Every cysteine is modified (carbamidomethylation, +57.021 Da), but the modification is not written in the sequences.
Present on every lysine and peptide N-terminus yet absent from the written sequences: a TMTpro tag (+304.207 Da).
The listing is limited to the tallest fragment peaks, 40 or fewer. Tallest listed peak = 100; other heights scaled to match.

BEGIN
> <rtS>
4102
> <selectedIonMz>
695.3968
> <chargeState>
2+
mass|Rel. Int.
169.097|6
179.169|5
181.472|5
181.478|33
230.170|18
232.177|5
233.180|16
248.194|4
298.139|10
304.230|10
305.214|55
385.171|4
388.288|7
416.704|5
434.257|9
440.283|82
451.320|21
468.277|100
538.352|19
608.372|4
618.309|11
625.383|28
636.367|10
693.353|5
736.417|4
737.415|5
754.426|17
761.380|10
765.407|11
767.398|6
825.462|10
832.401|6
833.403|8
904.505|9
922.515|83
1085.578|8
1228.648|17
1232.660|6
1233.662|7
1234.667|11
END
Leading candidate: YPAESSK
Match confidence: 0.99
Modified residues: only the fixed ones
Molecular formula: C50[13C]14H102N10[15N]4O19
Theoretical neutral mass: 1388.7797 Da
Precursor error: -0.5 ppm
Explained intensity: 69%
Bonds covered: 6 of 6
Protein match: Proteasome adapter and scaffold protein ECM29 (Ecpas, Q6PDI5)
Neutral mass: 1388.779 Da
Stretches of unproven order: none
Marked peaks: 451.320 y1, 538.352 y2, 625.383 y3, 754.426 y4, 825.462 y5, 922.515 y6, 468.277 b1, 636.367 b3, 765.407 b4, 736.417 y4-H2O, 904.505 y6-H2O, 440.283 a1, 608.372 a3, 737.415 a4, 169.097 internal PA, 298.139 internal PAE, 385.171 internal PAES, 305.214 whole tag

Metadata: The study's record names Homo sapiens and Mus musculus. Conditions of this sample: run type: fraction series; material: hippocampus; tmt channels: wild type and Crbn knockout mice (4 each); fraction: 4. Protease used: trypsin. Fragmentation: HCD; instrument: Orbitrap Eclipse.